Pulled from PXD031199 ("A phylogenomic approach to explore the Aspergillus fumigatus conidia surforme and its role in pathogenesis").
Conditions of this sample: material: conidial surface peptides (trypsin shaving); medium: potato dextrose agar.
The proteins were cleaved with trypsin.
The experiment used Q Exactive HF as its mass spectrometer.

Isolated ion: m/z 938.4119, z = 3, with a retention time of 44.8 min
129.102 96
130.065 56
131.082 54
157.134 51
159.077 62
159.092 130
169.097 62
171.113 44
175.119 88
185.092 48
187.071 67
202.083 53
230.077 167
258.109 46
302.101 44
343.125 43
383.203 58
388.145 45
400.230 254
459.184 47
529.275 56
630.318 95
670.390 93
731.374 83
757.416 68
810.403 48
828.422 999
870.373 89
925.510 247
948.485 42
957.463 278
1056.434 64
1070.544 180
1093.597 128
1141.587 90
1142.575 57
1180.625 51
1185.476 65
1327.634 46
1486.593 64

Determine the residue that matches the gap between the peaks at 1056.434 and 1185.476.
Gap of 129.042 observed, consistent with residue mass 129.043 for glutamate (E).

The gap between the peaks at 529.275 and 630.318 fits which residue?
The two peaks differ by 101.043; this matches threonine (T), residue mass 101.048.

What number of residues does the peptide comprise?
The peptide has 26 residues.

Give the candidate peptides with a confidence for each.
NDGTDNPRGEEWDGEALEPTTEGPAR
Est. probability: 0.99

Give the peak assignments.
131.082 is int(GT-CO) | 159.077 is int(GT) | 159.092 is W immonium | 169.097 is int(PA) | 175.119 is y1 | 187.071 is int(GE) | 202.083 is a2 | 230.077 is b2 | 258.109 is int(GEA) | 383.203 is y4-NH3 | 388.145 is b4 | 400.230 is y4 | 529.275 is y5 | 630.318 is y6 | 731.374 is y7 | 810.403 is y8-H2O | 828.422 is y8 | 870.373 is b8 | 957.463 is y9 | 1056.434 is b10 | 1070.544 is y10 | 1141.587 is y11 | 1185.476 is b11 | 1327.634 is y13 | 1486.593 is b13

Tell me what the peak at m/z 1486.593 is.
Ion b13 is the peak at m/z 1486.593: the first 13 residues (NDGTDNPRGEEWD), charge 1+.

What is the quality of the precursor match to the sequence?
The computed m/z is 938.4130; the error is therefore -1.2 ppm.